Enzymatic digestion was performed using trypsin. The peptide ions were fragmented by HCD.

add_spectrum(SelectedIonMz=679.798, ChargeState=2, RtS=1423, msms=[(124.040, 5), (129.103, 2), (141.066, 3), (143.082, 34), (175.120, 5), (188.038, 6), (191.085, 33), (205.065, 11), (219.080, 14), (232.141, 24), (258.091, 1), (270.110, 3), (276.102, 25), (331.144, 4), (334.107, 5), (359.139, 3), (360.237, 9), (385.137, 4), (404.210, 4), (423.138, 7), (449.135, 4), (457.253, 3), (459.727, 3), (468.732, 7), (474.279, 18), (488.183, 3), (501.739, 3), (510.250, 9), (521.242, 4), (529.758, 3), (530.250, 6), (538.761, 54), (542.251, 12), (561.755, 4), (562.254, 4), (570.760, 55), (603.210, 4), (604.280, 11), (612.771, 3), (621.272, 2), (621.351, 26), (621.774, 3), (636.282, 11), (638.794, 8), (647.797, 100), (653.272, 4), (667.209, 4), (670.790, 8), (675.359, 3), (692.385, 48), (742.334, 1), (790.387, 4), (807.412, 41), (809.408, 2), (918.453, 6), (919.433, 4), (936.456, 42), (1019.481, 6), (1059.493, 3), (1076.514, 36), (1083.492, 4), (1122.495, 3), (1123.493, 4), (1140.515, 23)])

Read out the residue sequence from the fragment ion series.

Precursor m/z 679.798 at 2+ works out to 1357.581 Da neutral mass.

We read the y series from the C-terminus, starting from water plus a proton (19.018):
y1 175.120: +156.102 = R
y2 232.141: +57.021 = G
y3 360.237: +128.096 = K
y4 474.279: +114.042 = N
y5 621.351: +147.072 = F
y6 692.385: +71.034 = A
y7 807.412: +115.027 = D
y8 936.456: +129.044 = E
y9 1083.492: +147.036 = M(+15.99)
y10 1140.515: +57.023 = G
Between the last y ion and the whole peptide (MH+): 218.07 = a gap that could be A + M(+15.99), or M + S

From a start of one proton (1.007), the b ions read from the N-terminal end:
b2 219.080: +218.073 = a gap that could be A + M(+15.99), or M + S
b3 276.102: +57.022 = G
b4 423.138: +147.036 = M(+15.99)
b6 667.209: +244.071 = a gap that could be D + E, or M(+15.99) + P

Partial sequence: <218.073>GM(ox)EDAFNKGR.

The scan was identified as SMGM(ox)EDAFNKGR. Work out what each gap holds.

SM accounts for the 218.073 gap (calc. 218.073).
Its calculated mass is 1357.575 Da, and the precursor gives 1357.581.

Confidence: 99%
Labelled peaks:
175.120,y1
191.085,a2
205.065,internal-GM(ox)
219.080,b2
232.141,y2
258.091,b3-H2O
276.102,b3
334.107,internal-GM(ox)E
359.139,b4-CH4SO
360.237,y3
404.210,y7²⁺
423.138,b4
449.135,internal-GM(ox)ED
457.253,y4-NH3
459.727,y8-H2O²⁺
468.732,y8²⁺
474.279,y4
488.183,b5-CH4SO
510.250,y9-CH4SO²⁺
538.761,y10-CH4SO²⁺
542.251,y9²⁺
561.755,y10-H2O²⁺
562.254,y10-H2O²⁺+i
570.760,y10²⁺
603.210,b6-CH4SO
604.280,y11-CH4SO²⁺
621.351,y5
636.282,y11²⁺
647.797,parent-CH4SO²⁺
667.209,b6
670.790,parent-H2O²⁺
675.359,y6-NH3
692.385,y6
790.387,y7-NH3
807.412,y7
918.453,y8-H2O
919.433,y8-NH3
936.456,y8
1076.514,y10-CH4SO
1083.492,y9
1122.495,y10-H2O
1123.493,y10-NH3
1140.515,y10